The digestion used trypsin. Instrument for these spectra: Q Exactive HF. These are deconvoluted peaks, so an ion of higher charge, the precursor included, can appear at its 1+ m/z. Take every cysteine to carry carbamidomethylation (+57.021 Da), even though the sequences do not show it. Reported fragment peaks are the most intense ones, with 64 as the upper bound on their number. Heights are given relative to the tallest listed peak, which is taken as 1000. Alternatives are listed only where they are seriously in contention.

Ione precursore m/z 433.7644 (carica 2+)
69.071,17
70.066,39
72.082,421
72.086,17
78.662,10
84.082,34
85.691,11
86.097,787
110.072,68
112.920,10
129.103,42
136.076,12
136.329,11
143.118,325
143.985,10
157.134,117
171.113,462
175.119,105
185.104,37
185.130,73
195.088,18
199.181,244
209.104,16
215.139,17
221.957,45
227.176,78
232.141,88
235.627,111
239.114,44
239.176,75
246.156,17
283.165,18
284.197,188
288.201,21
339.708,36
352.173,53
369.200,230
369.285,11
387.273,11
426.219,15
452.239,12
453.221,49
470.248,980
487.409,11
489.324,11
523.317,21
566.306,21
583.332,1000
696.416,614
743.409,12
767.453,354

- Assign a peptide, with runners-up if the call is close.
  VAIITHGR
Conf.: very high

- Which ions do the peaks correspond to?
  72.082 is immonium V, 86.097 is immonium L/I, 110.072 is immonium H, 143.118 is a2+, 157.134 is int. AI-CO, 171.113 is b2+, 175.119 is y1+, 185.130 is int. AI, 195.088 is int. HG, 199.181 is int. II-CO, 215.139 is int. IT, 227.176 is int. II, 232.141 is y2+, 235.627 is y4++, 239.114 is int. TH, 283.165 is y5-H2O++, 284.197 is b3+, 339.708 is y6-H2O++, 352.173 is y3-NH3+, 369.200 is y3+, 452.239 is y4-H2O+, 453.221 is y4-NH3+, 470.248 is y4+, 566.306 is y5-NH3+, 583.332 is y5+, 696.416 is y6+, 767.453 is y7+

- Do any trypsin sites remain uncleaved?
  The peptide contains none.